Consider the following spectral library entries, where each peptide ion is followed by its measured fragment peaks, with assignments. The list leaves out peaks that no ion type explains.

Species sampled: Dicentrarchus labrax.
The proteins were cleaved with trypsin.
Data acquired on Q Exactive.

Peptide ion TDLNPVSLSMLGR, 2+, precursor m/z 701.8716
peak 959.533 I=1.000 y9
peak 763.412 I=0.406 y7
peak 217.082 I=0.317 b2
peak 175.119 I=0.231 y1
peak 563.297 I=0.199 y5
peak 1073.576 I=0.165 y10
peak 862.481 I=0.137 y8
peak 330.165 I=0.123 b3
peak 676.382 I=0.106 y6
peak 189.087 I=0.091 a2
peak 480.271 I=0.077 y9^2+
peak 158.092 I=0.065 y1-NH3
peak 104.053 I=0.065 imm M
peak 284.161 I=0.064 int PVS
peak 232.140 I=0.056 y2
peak 444.208 I=0.055 b4
Estimated probability: 99%